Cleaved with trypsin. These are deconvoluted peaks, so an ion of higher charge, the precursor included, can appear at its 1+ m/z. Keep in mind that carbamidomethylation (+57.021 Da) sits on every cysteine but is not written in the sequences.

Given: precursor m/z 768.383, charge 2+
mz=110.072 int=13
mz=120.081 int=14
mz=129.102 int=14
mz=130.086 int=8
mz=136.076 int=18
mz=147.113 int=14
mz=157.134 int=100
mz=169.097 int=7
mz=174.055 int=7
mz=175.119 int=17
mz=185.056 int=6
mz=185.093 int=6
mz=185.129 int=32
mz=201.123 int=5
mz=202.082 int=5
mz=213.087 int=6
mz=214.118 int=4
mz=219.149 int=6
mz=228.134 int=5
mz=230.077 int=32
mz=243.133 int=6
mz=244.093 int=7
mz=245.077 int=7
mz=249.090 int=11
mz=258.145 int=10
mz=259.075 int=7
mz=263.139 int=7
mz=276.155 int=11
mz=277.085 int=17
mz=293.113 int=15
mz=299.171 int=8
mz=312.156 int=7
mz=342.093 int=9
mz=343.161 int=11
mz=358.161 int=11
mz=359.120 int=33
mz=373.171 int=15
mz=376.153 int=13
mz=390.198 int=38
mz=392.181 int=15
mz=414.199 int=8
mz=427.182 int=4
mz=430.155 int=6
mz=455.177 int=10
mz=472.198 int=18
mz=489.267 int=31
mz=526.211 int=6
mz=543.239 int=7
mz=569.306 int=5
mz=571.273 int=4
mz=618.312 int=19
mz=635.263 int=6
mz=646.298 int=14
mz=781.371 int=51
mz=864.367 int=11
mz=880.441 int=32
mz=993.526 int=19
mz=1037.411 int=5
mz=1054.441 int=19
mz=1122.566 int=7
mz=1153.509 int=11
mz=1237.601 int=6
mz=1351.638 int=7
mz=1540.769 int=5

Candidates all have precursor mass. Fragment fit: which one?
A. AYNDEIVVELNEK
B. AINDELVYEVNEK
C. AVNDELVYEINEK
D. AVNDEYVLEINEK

The answer is AINDELVYEVNEK, option B. Count the b and y ions that match: 3 for A, 15 for B, 3 for C and 3 for D.

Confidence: 99%
Peaks accounted for: 147.113 is y1, 276.155 is y2, 390.198 is y3, 489.267 is y4, 618.312 is y5, 781.371 is y6, 880.441 is y7, 993.526 is y8, 1122.566 is y9, 1237.601 is y10, 1351.638 is y11, 185.129 is b2, 299.171 is b3, 414.199 is b4, 543.239 is b5, 129.102 is y1-18, 130.086 is y1-17, 258.145 is y2-18, 373.171 is y3-17, 526.211 is b5-17, 157.134 is a2, 202.082 is ND-28 internal, 214.118 is VN internal, 228.134 is IN internal, 230.077 is ND internal, 243.133 is EL internal, 244.093 is NE internal, 245.077 is DE internal, 263.139 is VY internal, 293.113 is YE internal, 343.161 is IND internal, 358.161 is DEL internal, 359.120 is NDE internal, 392.181 is VYE internal, 136.076 is immonium Y